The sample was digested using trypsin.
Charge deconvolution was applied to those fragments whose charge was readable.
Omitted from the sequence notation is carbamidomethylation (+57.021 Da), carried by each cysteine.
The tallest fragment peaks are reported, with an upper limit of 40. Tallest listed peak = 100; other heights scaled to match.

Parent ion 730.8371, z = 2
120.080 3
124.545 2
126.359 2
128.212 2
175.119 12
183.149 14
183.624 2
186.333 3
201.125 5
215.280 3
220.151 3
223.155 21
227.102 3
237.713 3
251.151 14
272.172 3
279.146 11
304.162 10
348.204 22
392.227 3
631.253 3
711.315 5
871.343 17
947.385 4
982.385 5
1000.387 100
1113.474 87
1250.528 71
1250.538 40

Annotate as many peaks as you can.
175.119  y1
304.162  y2
711.315  y5
871.343  y6
1000.387  y7
1113.474  y8
1250.528  y9
348.204  b3
982.385  y7-H2O
183.149  a2
223.155  internal IH-CO
251.151  internal IH
120.080  imm(F)

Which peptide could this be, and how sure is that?
PIHIECFMEER
Reliability: confident, 99%

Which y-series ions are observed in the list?
y1, y2, y5, y6, y7, y8 and y9.

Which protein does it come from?
97 kDa heat shock protein isoform X1 (LOC113508321, A0A7E5X348, Trichoplusia ni), residues 288 to 298.